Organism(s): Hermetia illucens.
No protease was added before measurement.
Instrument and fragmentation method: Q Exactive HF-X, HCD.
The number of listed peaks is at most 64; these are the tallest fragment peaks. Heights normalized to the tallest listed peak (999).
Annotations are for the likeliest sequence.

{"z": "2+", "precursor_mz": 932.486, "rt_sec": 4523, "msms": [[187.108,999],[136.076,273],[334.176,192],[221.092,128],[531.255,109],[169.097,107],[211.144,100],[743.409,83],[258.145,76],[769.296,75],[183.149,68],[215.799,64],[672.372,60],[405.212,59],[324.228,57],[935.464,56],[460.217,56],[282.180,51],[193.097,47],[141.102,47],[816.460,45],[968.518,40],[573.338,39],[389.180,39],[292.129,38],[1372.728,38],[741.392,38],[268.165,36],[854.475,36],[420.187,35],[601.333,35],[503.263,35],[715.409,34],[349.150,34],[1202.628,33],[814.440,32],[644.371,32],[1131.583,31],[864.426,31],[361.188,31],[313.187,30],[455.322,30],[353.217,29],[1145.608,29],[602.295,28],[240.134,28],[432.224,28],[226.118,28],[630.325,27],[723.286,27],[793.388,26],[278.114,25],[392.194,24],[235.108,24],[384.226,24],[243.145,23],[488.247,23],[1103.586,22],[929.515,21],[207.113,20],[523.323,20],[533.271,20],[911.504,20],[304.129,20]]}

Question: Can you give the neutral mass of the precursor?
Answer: Computed: 1862.957 Da. Method: (m/z − 1.00728) × 2.

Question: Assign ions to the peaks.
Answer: y2 = 187.108 | immonium Y = 136.076 | b3 = 334.176 | b2 = 221.092 | int PAGYAA = 531.255 | y2-18 = 169.097 | int PL = 211.144 | y3 = 258.145 | int PL-28 = 183.149 | b4 = 405.212 | int PLL = 324.228 | b10 = 935.464 | int PAGYA = 460.217 | int LAP = 282.180 | a2 = 193.097 | int PAGY = 389.180 | int AGY = 292.129 | b15 = 1372.728 | int PLLGGY = 601.333 | int GGYA = 349.150 | b9 = 864.426 | int LAPA = 353.217 | b12 = 1145.608 | y3-18 = 240.134 | int PAG = 226.118 | b7 = 630.325 | b8 = 793.388 | int GGY = 278.114 | int YA = 235.108 | y10 = 929.515 | int YA-28 = 207.113

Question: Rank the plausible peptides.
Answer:
  GYLAPAGYAAPLLGGYAAPA | high

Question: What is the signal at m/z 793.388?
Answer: m/z 793.388, ion b8, the first 8 residues (GYLAPAGY), charge 1+.

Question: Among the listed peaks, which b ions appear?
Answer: b2, b3, b4, b7, b8, b9, b10, b12 and b15.

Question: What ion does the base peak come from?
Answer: m/z: 187.108 | Ion: y2 | Description: the last 2 residues (PA), charge 1+